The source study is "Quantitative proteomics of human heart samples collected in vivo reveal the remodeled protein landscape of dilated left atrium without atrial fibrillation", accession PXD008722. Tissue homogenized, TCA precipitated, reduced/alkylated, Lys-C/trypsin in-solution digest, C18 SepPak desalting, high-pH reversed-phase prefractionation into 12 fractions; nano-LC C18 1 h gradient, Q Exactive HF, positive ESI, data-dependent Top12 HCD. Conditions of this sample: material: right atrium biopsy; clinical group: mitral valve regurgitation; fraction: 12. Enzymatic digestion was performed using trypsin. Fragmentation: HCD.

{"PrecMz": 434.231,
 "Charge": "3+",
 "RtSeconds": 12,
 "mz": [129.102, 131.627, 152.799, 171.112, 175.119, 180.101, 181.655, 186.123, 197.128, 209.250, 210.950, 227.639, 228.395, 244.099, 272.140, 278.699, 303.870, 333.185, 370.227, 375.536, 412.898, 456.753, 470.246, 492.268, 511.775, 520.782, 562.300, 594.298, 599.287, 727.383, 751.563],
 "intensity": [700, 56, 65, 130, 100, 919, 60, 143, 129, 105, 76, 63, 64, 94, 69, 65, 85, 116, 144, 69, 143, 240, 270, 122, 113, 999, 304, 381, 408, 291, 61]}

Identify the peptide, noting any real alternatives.
  LM(+15.99)GAGKKEHTGR, probability 0.99

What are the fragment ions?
{"175.119": "y1", "186.123": "internal GK", "197.128": "b2-CH4SO", "333.185": "y3", "412.898": "p-CH4SO^3", "456.753": "y8^2", "470.246": "y4", "492.268": "y9^2", "511.775": "y10-H2O^2", "520.782": "y10^2", "562.300": "y11-CH4SO^2", "594.298": "y11^2", "599.287": "y5", "727.383": "y6"}

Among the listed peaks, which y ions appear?
y1, y3, y4, y5, y6, y8, y9, y10 and y11.